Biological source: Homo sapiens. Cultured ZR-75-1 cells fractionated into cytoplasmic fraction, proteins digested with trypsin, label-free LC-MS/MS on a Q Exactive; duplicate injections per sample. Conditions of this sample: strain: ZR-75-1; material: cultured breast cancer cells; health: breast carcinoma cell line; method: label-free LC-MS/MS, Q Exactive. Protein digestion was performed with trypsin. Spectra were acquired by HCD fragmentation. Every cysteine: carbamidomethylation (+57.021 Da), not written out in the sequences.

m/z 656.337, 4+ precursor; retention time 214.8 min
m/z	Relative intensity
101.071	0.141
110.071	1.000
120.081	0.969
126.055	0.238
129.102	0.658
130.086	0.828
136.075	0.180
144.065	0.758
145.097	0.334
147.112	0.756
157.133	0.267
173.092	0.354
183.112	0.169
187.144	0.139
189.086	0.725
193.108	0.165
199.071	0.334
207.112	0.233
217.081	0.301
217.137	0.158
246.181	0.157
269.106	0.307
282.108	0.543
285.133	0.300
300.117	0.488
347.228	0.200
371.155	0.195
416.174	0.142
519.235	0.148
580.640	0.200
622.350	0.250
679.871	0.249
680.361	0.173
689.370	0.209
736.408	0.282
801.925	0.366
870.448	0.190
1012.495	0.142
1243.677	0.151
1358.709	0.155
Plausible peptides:
  DTTALSFFHMLN[+0.9840]GAALRGEIETVK: 0.90
Mods: deamidation on N12
Elemental formula: C116H184N30O37S
Monoisotopic mass: 2621.3159 Da
Protein: Leucine-rich PPR motif-containing protein, mitochondrial (LRPPRC, P42704)
Residues: 783-806
Ions assigned: {"110.071": "immonium H", "120.081": "immonium F", "130.086": "y1-NH3", "147.112": "y1", "189.086": "a2", "129.102": "y1-H2O", "300.117": "b3-H2O", "801.925": "y15 2+", "173.092": "int(TA)", "199.071": "b2-H2O", "145.097": "int(TA-CO)", "269.106": "int(HM)", "217.081": "b2", "285.133": "int(FH)", "736.408": "y14 2+", "622.350": "y12 2+", "679.871": "y13 2+", "580.640": "y16 3+", "347.228": "y3", "371.155": "b4-H2O", "870.448": "y16 2+", "246.181": "y2", "1358.709": "y13", "519.235": "int(SFFH)", "416.174": "int(FHM)"}